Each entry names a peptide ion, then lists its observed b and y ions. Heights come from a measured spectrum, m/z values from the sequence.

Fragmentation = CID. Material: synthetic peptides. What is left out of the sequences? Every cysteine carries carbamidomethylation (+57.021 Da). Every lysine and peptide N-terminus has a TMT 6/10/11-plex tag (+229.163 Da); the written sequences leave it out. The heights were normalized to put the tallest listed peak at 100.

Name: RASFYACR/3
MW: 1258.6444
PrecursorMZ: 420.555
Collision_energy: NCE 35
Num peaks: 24
175.119 23 y1
193.639 15 b1^2+
203.597 2 y3^2+
229.158 8 b2^2+
272.674 10 b3^2+
285.129 10 y4^2+
335.150 21 y2
346.208 12 b4^2+
358.663 3 y5^2+
386.271 5 b1
402.179 4 y6^2+
406.187 100 y3
427.740 30 b5^2+
457.308 2 b2
463.258 46 b6^2+
543.274 60 b7^2+
544.340 17 b3
569.250 65 y4
691.409 3 b4
716.318 12 y5
803.350 6 y6
854.472 4 b5
874.388 4 y7
925.509 4 b6

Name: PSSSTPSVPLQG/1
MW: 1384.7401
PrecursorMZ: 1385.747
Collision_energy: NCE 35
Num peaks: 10
414.235 2 y4
501.287 3 b3
588.319 8 b4
689.367 32 b5
697.388 4 y7
873.452 34 b7
972.500 100 y10
1069.573 2 b9
1182.657 10 b10
1310.715 23 b11

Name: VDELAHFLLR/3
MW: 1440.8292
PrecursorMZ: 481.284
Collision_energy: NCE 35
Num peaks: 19
175.119 5 y1
288.203 7 y2
343.211 98 y5^2+
378.729 16 y6^2+
401.287 36 y3
435.271 18 y7^2+
444.266 32 b2
447.748 67 b6^2+
499.793 28 y8^2+
521.282 23 b7^2+
548.355 100 y4
557.306 2 y9^2+
573.308 38 b3
577.824 19 b8^2+
634.366 5 b9^2+
685.414 33 y5
686.392 43 b4
756.452 13 y6
757.429 81 b5

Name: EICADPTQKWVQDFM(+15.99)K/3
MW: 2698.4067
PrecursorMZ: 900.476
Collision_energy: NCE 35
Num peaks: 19
359.213 4 b1
376.276 8 y1
472.297 4 b2
670.380 15 y3
751.408 12 b9^2+
785.406 4 y4
818.392 100 b5
842.468 4 y9^2+
844.448 8 b10^2+
941.518 62 y11^2+
958.011 8 b12^2+
999.032 8 y12^2+
1015.524 27 b13^2+
1016.492 27 b7
1089.059 8 b14^2+
1114.566 8 y14^2+
1162.576 8 b15^2+
1171.108 8 y15^2+
1198.613 4 y7

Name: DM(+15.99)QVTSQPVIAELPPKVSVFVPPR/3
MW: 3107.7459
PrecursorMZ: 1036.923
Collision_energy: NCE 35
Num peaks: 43
345.197 1 b1
369.224 5 y3
468.293 1 y4
615.361 1 y5
620.291 4 b3
629.398 1 y9^2+
677.924 4 y10^2+
714.430 1 y6
719.360 12 b4
726.450 91 y11^2+
782.992 16 y12^2+
801.462 4 y7
820.407 9 b5
847.514 4 y13^2+
883.032 7 y14^2+
900.530 3 y8
907.439 5 b6
939.574 5 y15^2+
989.109 1 y16^2+
1037.635 1 y17^2+
1101.664 1 y18^2+
1105.119 3 b16^2+
1145.180 1 y19^2+
1154.653 3 b17^2+
1195.704 7 y20^2+
1231.619 9 b9
1245.238 3 y21^2+
1247.703 1 b19^2+
1257.788 1 y9
1321.237 4 b20^2+
1344.703 4 b10
1354.841 9 y10
1370.772 11 b21^2+
1382.785 4 y23^2+
1415.740 3 b11
1451.894 100 y11
1467.824 1 b23^2+
1544.783 8 b12
1564.978 7 y12
1657.867 17 b13
1694.020 4 y13
1765.057 4 y14
1878.141 1 y15

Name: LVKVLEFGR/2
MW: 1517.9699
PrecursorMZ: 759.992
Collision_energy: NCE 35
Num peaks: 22
232.140 2 y2
343.254 34 b1
379.209 84 y3
442.323 19 b2
449.828 26 b4^2+
506.370 33 b5^2+
508.251 16 y4
539.335 6 y7^2+
570.891 100 b6^2+
588.869 23 y8^2+
621.336 24 y5
644.426 42 b7^2+
672.936 52 b8^2+
720.404 33 y6
799.581 39 b3
898.649 32 b4
1011.733 32 b5
1077.662 35 y7
1140.776 100 b6
1176.730 41 y8
1287.844 7 b7
1344.865 30 b8

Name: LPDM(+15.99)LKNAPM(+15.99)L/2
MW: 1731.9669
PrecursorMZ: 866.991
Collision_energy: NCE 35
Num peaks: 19
343.254 56 b1
376.190 22 y3
555.334 100 b3
586.859 6 b6^2+
643.881 22 b7^2+
647.341 33 y9^2+
679.399 89 b8^2+
695.867 28 y10^2+
702.369 6 b4
727.926 11 b9^2+
801.443 56 b10^2+
815.453 6 b5
918.528 6 y6
1172.711 6 b6
1178.647 44 y8
1286.754 6 b7
1293.674 11 y9
1357.791 28 b8
1390.727 56 y10

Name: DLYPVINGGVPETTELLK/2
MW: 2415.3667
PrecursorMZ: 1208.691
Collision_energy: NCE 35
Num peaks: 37
345.197 7 b1
376.276 8 y1
458.281 19 b2
489.360 6 y2
602.444 6 y3
621.345 60 b3
658.387 1 y10^2+
718.397 7 b4
731.486 3 y4
800.461 2 y13^2+
817.466 21 b5
832.534 3 y5
898.522 4 y15^2+
930.550 23 b6
933.582 8 y6
980.054 4 y16^2+
1036.596 4 y17^2+
1044.593 17 b7
1062.624 1 y7
1101.614 7 b8
1158.636 18 b9
1159.677 100 y8
1257.704 49 b10
1258.746 27 y9
1315.767 9 y10
1354.757 2 b11
1372.788 20 y11
1483.799 4 b12
1486.831 33 y12
1584.847 1 b13
1599.916 17 y13
1685.895 1 b14
1698.984 3 y14
1796.037 66 y15
1814.937 3 b15
1928.021 3 b16
1959.100 7 y16

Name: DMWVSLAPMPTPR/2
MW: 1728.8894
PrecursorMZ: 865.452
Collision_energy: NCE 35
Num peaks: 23
272.172 3 y2
345.197 43 b1
373.219 1 y3
470.272 13 y4
476.238 35 b2
601.313 8 y5
662.317 79 b3
693.357 3 y12^2+
698.365 82 y6
761.385 65 b4
769.403 50 y7
848.417 37 b5
882.487 20 y8
961.501 38 b6
969.519 92 y9
1032.539 100 b7
1068.587 65 y10
1129.591 6 b8
1254.666 40 y11
1260.632 20 b9
1385.707 39 y12
1458.732 4 b11
1555.785 5 b12